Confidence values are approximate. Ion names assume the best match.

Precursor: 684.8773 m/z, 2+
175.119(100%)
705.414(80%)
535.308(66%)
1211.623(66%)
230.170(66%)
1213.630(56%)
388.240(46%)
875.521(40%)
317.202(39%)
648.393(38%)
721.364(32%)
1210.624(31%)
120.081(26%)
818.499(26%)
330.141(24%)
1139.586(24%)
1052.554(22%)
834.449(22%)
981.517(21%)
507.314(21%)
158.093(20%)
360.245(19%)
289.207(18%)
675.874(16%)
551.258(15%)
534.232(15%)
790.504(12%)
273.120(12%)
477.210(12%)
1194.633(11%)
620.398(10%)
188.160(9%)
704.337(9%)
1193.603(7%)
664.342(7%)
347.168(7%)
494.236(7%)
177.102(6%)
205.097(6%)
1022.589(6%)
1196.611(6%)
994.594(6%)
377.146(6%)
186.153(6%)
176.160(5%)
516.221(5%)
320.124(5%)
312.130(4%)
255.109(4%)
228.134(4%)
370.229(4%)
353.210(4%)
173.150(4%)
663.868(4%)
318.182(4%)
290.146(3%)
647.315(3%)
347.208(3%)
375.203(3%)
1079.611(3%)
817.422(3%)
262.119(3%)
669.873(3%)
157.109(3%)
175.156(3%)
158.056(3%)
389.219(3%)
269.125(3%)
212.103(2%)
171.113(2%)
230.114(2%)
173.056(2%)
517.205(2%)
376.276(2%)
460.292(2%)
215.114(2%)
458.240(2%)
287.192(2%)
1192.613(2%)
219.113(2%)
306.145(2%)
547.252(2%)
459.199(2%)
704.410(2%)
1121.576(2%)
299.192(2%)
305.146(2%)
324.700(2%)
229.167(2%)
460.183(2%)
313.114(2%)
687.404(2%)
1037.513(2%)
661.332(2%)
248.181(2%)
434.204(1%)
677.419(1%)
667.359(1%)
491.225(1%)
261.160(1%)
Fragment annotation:
120.081,F immonium
157.109,y1-H2O
158.093,y1-NH3
171.113,int LG
173.056,int GD
175.119,y1
177.102,int GF-CO
205.097,int GF
219.113,int AF
228.134,int GLG
230.170,whole tag
261.160,int FL
262.119,int GFG
273.120,y2-NH3
289.207,a1
290.146,y2
317.202,b1
318.182,int FLG
320.124,int FGD
330.141,y3-NH3
347.168,y3
360.245,a2
370.229,b2-H2O
375.203,int GLGF
377.146,int GFGD
388.240,b2
389.219,int AFLG
477.210,y4-NH3
494.236,y4
507.314,a3
534.232,y5-NH3
535.308,b3
551.258,y5
620.398,a4
647.315,y6-NH3
648.393,b4
664.342,y6
675.874,precursor-H2O++
677.419,a5
687.404,b5-H2O
704.337,y7-NH3
705.414,b5
721.364,y7
790.504,a6
817.422,y8-NH3
818.499,b6
834.449,y8
875.521,b7
981.517,y9
994.594,a8
1022.589,b8
1052.554,y10
1079.611,b9
1194.633,b10
Rank 1: [TMT6plex]-SAFLGLGFGDR
Confidence: 99%
Mods: a TMT 6/10/11-plex tag on the N-terminus
Chemical formula: C60[13C]4H98N15[15N]O17
Intensity explained: 76%
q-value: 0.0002
Order not fixed by the main ion series: none

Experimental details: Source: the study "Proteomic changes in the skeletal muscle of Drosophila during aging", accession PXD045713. This one is from Drosophila melanogaster. The protease here was trypsin. These are HCD spectra acquired on Orbitrap Fusion.